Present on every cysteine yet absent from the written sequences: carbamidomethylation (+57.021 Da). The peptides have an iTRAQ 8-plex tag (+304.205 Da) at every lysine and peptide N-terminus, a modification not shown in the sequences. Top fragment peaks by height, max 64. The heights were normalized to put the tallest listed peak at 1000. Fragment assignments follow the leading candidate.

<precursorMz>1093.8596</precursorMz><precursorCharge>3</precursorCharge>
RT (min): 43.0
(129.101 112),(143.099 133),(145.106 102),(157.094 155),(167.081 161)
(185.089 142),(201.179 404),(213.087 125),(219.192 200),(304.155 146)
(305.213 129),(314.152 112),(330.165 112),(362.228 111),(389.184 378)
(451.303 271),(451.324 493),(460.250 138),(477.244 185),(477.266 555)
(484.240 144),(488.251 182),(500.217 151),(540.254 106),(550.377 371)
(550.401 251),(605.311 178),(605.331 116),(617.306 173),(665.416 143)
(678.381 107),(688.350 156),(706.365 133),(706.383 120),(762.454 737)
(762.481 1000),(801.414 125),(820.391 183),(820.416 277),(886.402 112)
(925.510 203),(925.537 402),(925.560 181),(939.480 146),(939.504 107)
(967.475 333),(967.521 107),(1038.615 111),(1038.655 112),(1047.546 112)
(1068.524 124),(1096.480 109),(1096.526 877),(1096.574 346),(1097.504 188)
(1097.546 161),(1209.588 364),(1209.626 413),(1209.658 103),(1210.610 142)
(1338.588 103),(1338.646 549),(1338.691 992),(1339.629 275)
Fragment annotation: b7 1096.53, y4 762.45, b2 477.27, b9 1338.65, y1 451.32, y5 925.54, int PSFG 389.18, y2 550.38, b8 1209.59, b6 967.48, b5 820.42, int PSFGV 488.25, b3 605.31, b4-H2O 688.35, a6 939.48, y3 665.42, b4 706.37, whole tag 305.21, a7 1068.52, int SEL 330.17, y6 1038.62, b1 362.23
Leading candidate: GDQTNFEIEPSFGVEASELYPDVK
Confidence: 0.99
Chemical formula: C133[13C]14H223N33[15N]2O49
Monoisotopic mass: 3278.6444 Da
Cleavages seen: 15 of 23
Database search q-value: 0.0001
Protein match: NmrA-like domain-containing protein (Ahy_A08g037518, A0A445BR63)
Observed mass: 3278.557 Da
Order taken from the database: P10-E18

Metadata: The sample analysed here came from Arachis hypogaea. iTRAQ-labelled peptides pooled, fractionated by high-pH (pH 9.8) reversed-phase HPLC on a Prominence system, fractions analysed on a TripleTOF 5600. The sample: run type: fraction series; material: shell; extract: high-pH reversed-phase peptide fraction; itraq channels: mixed treatment conditions. The proteins underwent trypsin digestion. Acquisition instrument: TripleTOF 5600.